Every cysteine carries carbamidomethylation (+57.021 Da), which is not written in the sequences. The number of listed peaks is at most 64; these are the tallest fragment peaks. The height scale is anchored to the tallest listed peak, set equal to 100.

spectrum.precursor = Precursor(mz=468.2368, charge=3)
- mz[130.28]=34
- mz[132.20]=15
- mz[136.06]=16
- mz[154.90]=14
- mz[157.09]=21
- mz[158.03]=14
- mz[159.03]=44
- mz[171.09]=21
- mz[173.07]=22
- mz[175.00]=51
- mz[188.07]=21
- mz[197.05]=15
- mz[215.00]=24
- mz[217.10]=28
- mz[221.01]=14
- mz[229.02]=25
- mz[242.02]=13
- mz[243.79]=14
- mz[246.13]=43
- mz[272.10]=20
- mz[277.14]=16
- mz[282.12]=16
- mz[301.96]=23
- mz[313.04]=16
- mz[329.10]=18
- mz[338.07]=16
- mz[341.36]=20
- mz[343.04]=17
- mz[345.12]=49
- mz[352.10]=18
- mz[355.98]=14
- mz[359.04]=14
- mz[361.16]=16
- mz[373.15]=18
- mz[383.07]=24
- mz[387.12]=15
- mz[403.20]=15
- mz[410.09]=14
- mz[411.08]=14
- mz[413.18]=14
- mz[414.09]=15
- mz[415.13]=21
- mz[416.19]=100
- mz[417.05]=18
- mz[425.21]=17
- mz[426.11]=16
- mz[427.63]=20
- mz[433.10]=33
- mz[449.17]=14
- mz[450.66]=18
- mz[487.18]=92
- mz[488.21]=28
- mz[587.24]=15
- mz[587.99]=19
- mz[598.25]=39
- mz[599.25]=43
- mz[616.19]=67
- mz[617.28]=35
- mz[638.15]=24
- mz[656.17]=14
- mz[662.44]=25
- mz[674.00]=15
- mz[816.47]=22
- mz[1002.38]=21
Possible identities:
1) VDWGESLEAAVAR, 0.99
PTMs: none
Molecular formula: C61H95N17O21
Calculated mass: 1401.6888 Da
Intensity explained: 48%
Bond coverage: 10 of 12
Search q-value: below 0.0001
Taxon: Trichodesmium erythraeum
Precursor neutral mass: 1401.689 Da
Order taken from the database: V1-D2, G4-E5
Peaks accounted for: {"175.00": "y1", "246.13": "y2", "345.12": "y3", "173.07": "y3++", "416.19": "y4", "487.18": "y5", "616.19": "y6", "816.47": "y8", "1002.38": "y10", "215.00": "b2", "587.24": "b5", "338.07": "b6++", "229.02": "y2-NH3", "197.05": "b2-H2O", "383.07": "b3-H2O", "656.17": "b6-H2O", "373.15": "a3", "159.03": "imm(W)", "417.05": "y4 isotope", "488.21": "y5 isotope", "617.28": "y6 isotope"}

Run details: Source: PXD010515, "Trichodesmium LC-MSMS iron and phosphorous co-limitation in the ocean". Taxonomy: Trichodesmium erythraeum IMS101. The peptides result from digestion with trypsin. The mass spectrometer used for acquisition was Orbitrap Fusion. Fragments were measured at unit resolution, so match them within 0.5 m/z.